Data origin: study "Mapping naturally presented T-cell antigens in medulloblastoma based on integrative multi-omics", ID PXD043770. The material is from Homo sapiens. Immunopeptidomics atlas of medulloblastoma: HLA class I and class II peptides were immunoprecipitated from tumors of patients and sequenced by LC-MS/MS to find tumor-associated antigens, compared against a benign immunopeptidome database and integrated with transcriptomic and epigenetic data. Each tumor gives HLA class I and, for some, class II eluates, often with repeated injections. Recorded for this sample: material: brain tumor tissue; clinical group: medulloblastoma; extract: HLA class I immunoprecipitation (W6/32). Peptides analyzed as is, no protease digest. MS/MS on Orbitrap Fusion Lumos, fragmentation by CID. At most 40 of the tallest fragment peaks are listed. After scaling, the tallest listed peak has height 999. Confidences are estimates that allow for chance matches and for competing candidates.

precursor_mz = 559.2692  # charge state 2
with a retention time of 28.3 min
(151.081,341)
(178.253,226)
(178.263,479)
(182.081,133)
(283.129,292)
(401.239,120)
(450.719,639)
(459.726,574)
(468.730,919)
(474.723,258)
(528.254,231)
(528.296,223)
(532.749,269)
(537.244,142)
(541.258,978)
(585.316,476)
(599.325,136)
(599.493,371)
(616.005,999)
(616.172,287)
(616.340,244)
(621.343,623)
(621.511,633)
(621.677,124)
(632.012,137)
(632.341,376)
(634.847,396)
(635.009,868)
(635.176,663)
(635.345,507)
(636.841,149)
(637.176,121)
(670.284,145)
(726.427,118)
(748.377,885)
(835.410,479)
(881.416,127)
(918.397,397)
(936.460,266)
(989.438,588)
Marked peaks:
182.081 → y1
283.129 → y2
670.284 → y5
918.397 → y7
989.438 → y8
585.316 → b5
748.377 → b6
835.410 → b7
936.460 → b8
468.730 → b8++
459.726 → b8-H2O++
Possible peptides: {"KAFTHYSTY": "almost certain"}
PTMs: none
Chemical formula: C53H72N12O15
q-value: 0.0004
Source protein: Zinc finger protein 460 (ZNF460, Q14592)
Protein's organism: Homo sapiens
Measured neutral mass: 1116.524 Da
Residues the ladder does not order: F3-T4